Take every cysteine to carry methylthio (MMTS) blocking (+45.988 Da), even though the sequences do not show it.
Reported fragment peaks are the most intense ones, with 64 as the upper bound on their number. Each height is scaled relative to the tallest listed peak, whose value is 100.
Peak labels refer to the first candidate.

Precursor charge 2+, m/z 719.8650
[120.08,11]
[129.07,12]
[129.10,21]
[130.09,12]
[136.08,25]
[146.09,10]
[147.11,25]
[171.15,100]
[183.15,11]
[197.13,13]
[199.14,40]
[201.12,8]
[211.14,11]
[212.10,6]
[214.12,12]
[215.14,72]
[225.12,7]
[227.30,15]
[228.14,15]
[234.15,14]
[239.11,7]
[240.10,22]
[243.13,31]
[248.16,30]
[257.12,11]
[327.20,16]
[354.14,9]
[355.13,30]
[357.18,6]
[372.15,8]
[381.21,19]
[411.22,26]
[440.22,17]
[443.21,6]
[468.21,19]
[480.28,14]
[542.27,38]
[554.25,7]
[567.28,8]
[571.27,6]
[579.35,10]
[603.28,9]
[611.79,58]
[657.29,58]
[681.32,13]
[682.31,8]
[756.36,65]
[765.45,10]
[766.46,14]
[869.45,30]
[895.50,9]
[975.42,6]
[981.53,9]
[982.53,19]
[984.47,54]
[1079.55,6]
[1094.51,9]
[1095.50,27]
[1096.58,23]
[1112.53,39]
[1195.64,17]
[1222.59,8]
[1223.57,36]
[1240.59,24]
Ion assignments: 147.11 -> y1, 248.16 -> y2, 411.22 -> y3, 542.27 -> y4, 657.29 -> y5, 756.36 -> y6, 869.45 -> y7, 984.47 -> y8, 1112.53 -> y9, 1240.59 -> y10, 199.14 -> b2, 327.20 -> b3, 129.10 -> y1-H2O, 130.09 -> y1-NH3, 1094.51 -> y9-H2O, 1095.50 -> y9-NH3, 1222.59 -> y10-H2O, 1223.57 -> y10-NH3, 611.79 -> y10-H2O++, 171.15 -> a2, 228.14 -> int VQ, 257.12 -> int QQ, 357.18 -> int QDI, 372.15 -> int QQD, 443.21 -> int DIVD, 136.08 -> immonium Y
Rank 1: VVQQDIVDMYTK [99%]
Mods: none
Precursor error: -1.3 ppm
Share of listed intensity explained: 59%
Bond coverage: 10 of 11
Neutral mass: 1437.715 Da

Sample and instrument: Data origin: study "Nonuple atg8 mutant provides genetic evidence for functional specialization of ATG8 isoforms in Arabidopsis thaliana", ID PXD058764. Organism: Arabidopsis thaliana. Conditions of this sample: strain: Col-0; material: seedlings, 7-day-old; extract: streptavidin pull-down of biotinylated proteins, on-bead trypsin digest. The enzyme used for digestion was trypsin. MS2 spectra: HCD, acquired on Orbitrap Exploris 480.